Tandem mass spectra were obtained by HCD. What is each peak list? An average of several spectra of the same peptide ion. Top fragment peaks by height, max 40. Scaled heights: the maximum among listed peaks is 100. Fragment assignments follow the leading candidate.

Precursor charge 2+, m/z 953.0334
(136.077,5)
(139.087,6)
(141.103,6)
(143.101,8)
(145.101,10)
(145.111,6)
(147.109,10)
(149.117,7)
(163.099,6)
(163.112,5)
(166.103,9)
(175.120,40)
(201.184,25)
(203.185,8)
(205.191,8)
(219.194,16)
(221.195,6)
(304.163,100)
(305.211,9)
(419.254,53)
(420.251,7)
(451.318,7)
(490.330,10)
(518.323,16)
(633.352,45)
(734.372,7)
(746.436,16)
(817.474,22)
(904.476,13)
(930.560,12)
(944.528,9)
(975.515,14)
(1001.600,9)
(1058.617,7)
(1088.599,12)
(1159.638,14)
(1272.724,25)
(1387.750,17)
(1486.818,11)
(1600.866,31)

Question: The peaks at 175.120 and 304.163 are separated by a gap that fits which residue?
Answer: The gap comes to 129.043. The residue that fits is glutamate (E), residue mass 129.043.

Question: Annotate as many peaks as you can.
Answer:
175.120	y1
304.163	y2
305.211	whole tag
419.254	b1
420.251	b1 isotope
490.330	a2
518.323	b2
633.352	b3
734.372	y6
746.436	b4
817.474	b5
904.476	y8
930.560	b6
944.528	parent-17^2+
975.515	y9
1001.600	b7
1058.617	b8
1088.599	y10
1159.638	y11
1387.750	y13
1486.818	y14

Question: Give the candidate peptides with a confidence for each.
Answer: [iTRAQ8plex]-NVDLALAGITITDER (99%)

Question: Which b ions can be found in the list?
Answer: b1, b2, b3, b4, b5, b6, b7 and b8.